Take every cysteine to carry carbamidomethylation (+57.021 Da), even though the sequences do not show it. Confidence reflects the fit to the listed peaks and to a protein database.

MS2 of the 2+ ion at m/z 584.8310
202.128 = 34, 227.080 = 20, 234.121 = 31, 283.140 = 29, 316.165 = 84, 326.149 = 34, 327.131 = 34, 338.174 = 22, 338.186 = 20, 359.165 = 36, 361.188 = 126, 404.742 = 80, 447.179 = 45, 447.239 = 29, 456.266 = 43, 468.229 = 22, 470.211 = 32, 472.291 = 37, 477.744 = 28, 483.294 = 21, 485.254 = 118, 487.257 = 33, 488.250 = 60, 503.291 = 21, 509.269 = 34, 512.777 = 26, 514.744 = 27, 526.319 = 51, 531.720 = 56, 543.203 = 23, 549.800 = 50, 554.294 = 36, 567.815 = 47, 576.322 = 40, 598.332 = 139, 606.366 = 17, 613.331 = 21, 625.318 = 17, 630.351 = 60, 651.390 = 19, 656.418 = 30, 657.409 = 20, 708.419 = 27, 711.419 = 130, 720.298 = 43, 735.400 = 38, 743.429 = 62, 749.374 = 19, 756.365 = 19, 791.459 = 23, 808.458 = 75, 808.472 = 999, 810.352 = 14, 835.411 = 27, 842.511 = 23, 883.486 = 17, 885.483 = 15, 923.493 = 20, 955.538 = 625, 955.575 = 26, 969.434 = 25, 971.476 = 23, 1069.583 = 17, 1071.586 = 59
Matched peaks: 338.186 y2, 361.188 b3, 404.742 y6++, 468.229 y3-NH3, 485.254 y3, 554.294 b5-NH3, 576.322 precursor-NH3++, 598.332 y4, 711.419 y5, 791.459 y6-NH3, 808.472 y6, 955.538 y7, 1069.583 y8
Proposed peptide: VNFPLIFYR
Match confidence: firm
Other possibilities: nothing close
Formula: C59H85N13O12
Precursor mass error: +2.9 ppm
Share of listed intensity explained: 58%
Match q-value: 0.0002
Taxon: Caulobacter vibrioides
Stretches of unproven order: Y8-R9

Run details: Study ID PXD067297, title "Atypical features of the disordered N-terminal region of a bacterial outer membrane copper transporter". Sample origin: Caulobacter vibrioides NA1000. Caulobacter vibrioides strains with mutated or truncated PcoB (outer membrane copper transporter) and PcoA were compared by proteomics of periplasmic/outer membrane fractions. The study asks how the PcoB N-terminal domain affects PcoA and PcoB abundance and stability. Sample conditions: strain: NA1000; medium: PYE. Peptides were produced with trypsin as the protease. Instrument used: timsTOF Pro.